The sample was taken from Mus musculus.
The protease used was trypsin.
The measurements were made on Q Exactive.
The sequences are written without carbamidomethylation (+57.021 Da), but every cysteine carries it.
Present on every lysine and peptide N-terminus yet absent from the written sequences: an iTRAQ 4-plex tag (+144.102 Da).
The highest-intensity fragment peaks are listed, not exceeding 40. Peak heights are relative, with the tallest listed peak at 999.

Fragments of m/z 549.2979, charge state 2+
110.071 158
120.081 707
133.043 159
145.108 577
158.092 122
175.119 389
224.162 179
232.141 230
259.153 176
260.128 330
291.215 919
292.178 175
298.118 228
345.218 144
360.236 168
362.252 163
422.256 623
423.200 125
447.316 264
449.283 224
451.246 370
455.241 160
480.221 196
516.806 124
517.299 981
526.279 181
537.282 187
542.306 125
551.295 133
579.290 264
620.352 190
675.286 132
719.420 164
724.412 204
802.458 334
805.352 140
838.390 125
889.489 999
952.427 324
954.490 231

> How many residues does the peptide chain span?
The peptide is 8 residues long.

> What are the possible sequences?
- SM[Oxidation]VQFIGR | very high

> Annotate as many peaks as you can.
175.119: y1 +R
620.352: y5
719.420: y6 +V
232.141: b1 +S
158.092: y1-NH3
802.458: y7-CH4SO
542.306: b4-CH4SO
517.299: precursor-CH4SO++
120.081: immonium F
145.108: tag ion

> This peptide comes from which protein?
Mitochondrial carrier homolog 2 (Mtch2, Q791V5), residues 148 to 155.